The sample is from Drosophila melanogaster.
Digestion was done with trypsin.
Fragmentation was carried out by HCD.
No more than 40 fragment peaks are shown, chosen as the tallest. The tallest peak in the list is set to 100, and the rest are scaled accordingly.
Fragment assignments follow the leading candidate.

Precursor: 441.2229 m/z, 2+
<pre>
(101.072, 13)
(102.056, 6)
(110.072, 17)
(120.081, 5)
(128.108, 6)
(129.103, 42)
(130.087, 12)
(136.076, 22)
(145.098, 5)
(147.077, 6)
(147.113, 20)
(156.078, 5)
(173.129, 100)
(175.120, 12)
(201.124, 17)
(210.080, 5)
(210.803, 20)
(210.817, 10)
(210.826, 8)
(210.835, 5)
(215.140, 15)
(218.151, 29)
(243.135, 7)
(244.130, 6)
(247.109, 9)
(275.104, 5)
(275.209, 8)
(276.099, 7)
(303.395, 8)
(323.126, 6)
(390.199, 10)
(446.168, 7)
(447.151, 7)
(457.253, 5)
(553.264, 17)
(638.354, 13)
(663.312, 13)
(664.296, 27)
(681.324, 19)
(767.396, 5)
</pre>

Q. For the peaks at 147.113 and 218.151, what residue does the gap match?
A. For a gap of 71.038, the match is alanine (A), with residue mass 71.037.

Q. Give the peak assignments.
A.
147.113 → y1+ +K
218.151 → y2+ +A
390.199 → y4+ +GD
553.264 → y5+ +Y
681.324 → y6+ +Q
201.124 → b2+ +SI
664.296 → b6+
129.103 → y1-H2O+
130.087 → y1-NH3+
663.312 → y6-H2O+
173.129 → a2+
101.072 → imm. Q
136.076 → imm. Y

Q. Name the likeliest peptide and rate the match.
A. SIQYGDAK (0.99)